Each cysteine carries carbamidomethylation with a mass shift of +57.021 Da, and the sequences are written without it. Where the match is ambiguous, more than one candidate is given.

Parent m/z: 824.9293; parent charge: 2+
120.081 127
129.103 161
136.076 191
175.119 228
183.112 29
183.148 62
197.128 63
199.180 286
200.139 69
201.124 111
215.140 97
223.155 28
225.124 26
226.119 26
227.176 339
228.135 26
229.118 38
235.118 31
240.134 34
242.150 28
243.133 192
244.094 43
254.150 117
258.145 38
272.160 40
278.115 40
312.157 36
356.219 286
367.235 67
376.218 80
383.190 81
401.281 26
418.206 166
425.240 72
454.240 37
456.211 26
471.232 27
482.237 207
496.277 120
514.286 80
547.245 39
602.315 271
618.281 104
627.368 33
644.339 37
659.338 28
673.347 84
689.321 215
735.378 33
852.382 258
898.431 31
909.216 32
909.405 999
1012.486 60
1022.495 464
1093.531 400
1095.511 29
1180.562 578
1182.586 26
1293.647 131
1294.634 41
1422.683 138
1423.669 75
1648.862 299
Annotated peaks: y1 +R (175.119), y4 +GAD (418.206), y5 +E (547.245), y6 +A (618.281), y7 +A (689.321), y8 +Y (852.382), y9 +G (909.405), y10 +L (1022.495), y11 +A (1093.531), y12 +S (1180.562), y13 +L (1293.647), y14 +E (1422.683), b2 +IL (227.176), b3 +E (356.219), b6 +LSA (627.368), a2 (199.180), precursor (1648.862), internal LS-18 (183.112), internal LS (201.124), internal LE-28 (215.140), internal LE-18 (225.124), internal ALG (242.150), internal LE (243.133), internal GAD (244.094), internal LSA-18 (254.150), internal LSA (272.160), imm(Y) (136.076)
Likeliest peptide: ILELSALGYAAEGADR
Confidence in the match: confident
Modified residues: none
Mass error: -1.7 ppm
Backbone bonds with an ion: 12 of 15
Observed mass: 1647.844 Da

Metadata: Source organism: Verticillium dahliae JR2. Experimental condition: strain: JR2; material: mycelium; medium: potato dextrose medium; time: 72 h growth; extract: GFP-Trap affinity pull-down. Proteolysis was carried out with trypsin. The experiment used Q Exactive HF as its mass spectrometer. Fragments with a clear isotope pattern were recalculated as singly charged ions.